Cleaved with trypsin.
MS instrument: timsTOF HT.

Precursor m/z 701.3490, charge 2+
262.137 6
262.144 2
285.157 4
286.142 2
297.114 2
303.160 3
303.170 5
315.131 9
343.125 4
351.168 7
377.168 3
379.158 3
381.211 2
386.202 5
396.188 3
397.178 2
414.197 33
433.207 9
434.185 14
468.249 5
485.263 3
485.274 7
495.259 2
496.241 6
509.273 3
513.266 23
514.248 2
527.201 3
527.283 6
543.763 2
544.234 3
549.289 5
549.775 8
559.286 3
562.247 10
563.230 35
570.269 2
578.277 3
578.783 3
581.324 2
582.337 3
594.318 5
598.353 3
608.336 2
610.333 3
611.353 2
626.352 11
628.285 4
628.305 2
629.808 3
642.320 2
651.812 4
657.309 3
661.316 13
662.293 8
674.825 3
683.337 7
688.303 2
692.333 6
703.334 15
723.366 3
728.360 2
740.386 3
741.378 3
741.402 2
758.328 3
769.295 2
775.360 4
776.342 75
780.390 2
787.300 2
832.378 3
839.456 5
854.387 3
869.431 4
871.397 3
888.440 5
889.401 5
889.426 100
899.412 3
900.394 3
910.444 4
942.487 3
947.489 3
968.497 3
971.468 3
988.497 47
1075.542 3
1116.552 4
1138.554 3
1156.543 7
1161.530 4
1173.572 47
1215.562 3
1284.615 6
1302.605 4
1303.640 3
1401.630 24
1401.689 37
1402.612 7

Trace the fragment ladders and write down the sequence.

From precursor m/z 701.3490 and charge 2+, the neutral mass comes to 1400.683 Da.

y ions read from the C-terminal end; the starting point is water plus a proton (19.018):
y2 262.137: +243.119 = a gap that could be D + K, or G + W, or R + S
y3 377.168: +115.031 = perhaps D
y4 434.185: +57.017 = G
y5 563.230: +129.045 = E
y6 662.293: +99.063 = V
y7 776.342: +114.049 = N
y8 889.426: +113.084 = L/I
y9 988.497: +99.071 = V
y10 1116.552: +128.055 = Q
y11 1173.572: +57.020 = G
y12 1302.605: +129.033 = E
Last y ion to whole peptide (MH+): 99.09 = V

b ladder as read from the N-terminus, with a proton (1.007) as the base:
b ion 286.142: +285.135 = a gap that could be E + R, or V + W
b ion 414.197: +128.055 = Q
b ion 513.266: +99.069 = V
b ion 626.352: +113.086 = L/I
b ion 740.386: +114.034 = N
b ion 839.456: +99.070 = V
b ion 968.497: +129.041 = E

Reading, N- to C-terminus: VEGQVLNVEG[115.031][243.119] (unresolved stretches are given as masses). Mass does not tell L from I, so L stands for either.

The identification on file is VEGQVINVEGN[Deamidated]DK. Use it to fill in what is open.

115.031: N[Deamidated], 115.027 by calculation
243.119: DK, 243.122 by calculation
Total: 1400.678 Da calculated, 1400.683 Da from the precursor.

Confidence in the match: 0.85
Other contenders: VEGQVIN[Deamidated]VEGNDK (confidence 0.15)
Peak annotations (first sequence):
262.14: y(2)
285.16: int GQV
286.14: b(3)
315.13: int EGQ
377.17: y(3)
386.20: a(4)
396.19: b(4)-H2O
397.18: b(4)-NH3
414.20: b(4)
434.19: y(4)
485.27: a(5)
495.26: b(5)-H2O
496.24: b(5)-NH3
513.27: b(5)
549.78: y(10)-H2O²⁺
563.23: y(5)
578.28: y(11)-H2O²⁺
578.78: y(11)-NH3²⁺
598.35: a(6)
608.34: b(6)-H2O
626.35: b(6)
651.81: y(12)²⁺
662.29: y(6)
692.33: parent-H2O²⁺
723.37: b(7)-NH3
740.39: b(7)
758.33: y(7)-H2O
776.34: y(7)
839.46: b(8)
889.43: y(8)
968.50: b(9)
971.47: y(9)-NH3
988.50: y(9)
1116.55: y(10)
1156.54: y(11)-NH3
1173.57: y(11)
1284.62: y(12)-H2O
1302.61: y(12)
1401.69: parent